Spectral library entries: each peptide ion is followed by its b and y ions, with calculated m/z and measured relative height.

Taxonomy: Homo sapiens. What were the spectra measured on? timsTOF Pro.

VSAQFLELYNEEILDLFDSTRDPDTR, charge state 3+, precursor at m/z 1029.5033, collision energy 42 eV
276.167	36	y(2)
488.246	59	y(4)
533.272	40	b(5)
646.356	18	b(6)
775.398	100	b(7)
896.939	36	y(15)^2
961.461	37	y(16)^2
1018.482	48	y(17)^2
1051.546	39	b(9)
1221.077	65	y(20)^2
1277.619	41	y(21)^2
1351.153	47	y(22)^2
1415.182	41	y(23)^2
1494.217	67	y(25)^2

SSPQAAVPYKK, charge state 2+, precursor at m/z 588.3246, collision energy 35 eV
275.208	100	y(2)
535.324	57	y(4)
634.392	81	y(5)
641.325	18	b(7)
705.429	54	y(6)
776.466	51	y(7)
904.525	24	y(8)
1001.578	50	y(9)

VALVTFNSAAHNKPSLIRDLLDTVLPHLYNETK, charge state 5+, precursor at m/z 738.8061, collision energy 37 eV
248.160	84	y(2)
284.197	100	b(3)
383.265	48	b(4)
491.246	42	y(4)
501.256	61	y(8)^2
557.798	89	y(9)^2
607.332	6	y(10)^2
613.320	6	b(12)^2
654.309	45	y(5)
715.370	43	y(12)^2
767.393	47	y(6)
828.454	95	y(14)^2
904.452	34	y(7)
974.531	62	b(10)
1001.505	58	y(8)
1020.560	47	y(17)^2
1114.589	45	y(9)
1169.144	54	y(20)^2
1314.705	42	y(11)

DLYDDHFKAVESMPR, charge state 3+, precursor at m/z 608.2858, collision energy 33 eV
272.172	74	y(2)
490.244	56	y(4)
507.209	39	b(4)
601.311	53	y(10)^2
619.287	39	y(5)
658.824	100	y(11)^2
716.338	51	y(12)^2
718.355	42	y(6)
759.294	19	b(6)
789.392	5	y(7)
797.870	62	y(13)^2
854.412	27	y(14)^2
917.487	23	y(8)
1064.556	23	y(9)